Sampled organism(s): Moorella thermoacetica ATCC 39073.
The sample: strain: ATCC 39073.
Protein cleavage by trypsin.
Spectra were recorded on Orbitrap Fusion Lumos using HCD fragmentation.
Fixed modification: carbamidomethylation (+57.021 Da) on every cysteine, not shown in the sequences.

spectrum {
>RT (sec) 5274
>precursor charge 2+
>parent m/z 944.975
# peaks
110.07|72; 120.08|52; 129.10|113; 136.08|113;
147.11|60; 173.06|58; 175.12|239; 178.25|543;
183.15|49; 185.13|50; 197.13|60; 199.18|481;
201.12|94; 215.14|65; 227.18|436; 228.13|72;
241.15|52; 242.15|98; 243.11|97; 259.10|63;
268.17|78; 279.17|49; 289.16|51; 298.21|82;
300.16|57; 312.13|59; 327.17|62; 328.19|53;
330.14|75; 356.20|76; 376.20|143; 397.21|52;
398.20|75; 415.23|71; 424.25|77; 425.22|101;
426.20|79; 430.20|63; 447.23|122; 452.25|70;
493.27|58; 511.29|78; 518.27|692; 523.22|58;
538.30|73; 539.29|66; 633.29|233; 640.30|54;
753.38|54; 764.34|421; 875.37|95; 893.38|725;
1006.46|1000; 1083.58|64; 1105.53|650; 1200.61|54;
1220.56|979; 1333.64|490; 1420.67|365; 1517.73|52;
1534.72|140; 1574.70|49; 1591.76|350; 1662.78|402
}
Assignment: ILAGNSLDVLEMDAASNR (0.99)
Intensity explained: 75%
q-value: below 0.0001
Precursor neutral mass: 1887.935 Da
Order taken from the database: none
Peak identities: 175.12 (y1); 289.16 (y2); 376.20 (y3); 447.23 (y4); 518.27 (y5); 633.29 (y6); 764.34 (y7); 893.38 (y8); 1006.46 (y9); 1105.53 (y10); 1220.56 (y11); 1333.64 (y12); 1420.67 (y13); 1534.72 (y14); 1662.78 (y16); 227.18 (b2); 298.21 (b3); 430.20 (y4-NH3); 875.37 (y8-H2O); 1574.70 (y15-NH3); 452.25 (b5-NH3); 538.30 (b6-H2O); 539.29 (b6-NH3); 199.18 (a2); 185.13 (internal-LA); 201.12 (internal-SL); 242.15 (internal-LAG); 243.11 (internal-AGN); 259.10 (internal-GNS); 330.14 (internal-AGNS); 356.20 (internal-LAGN)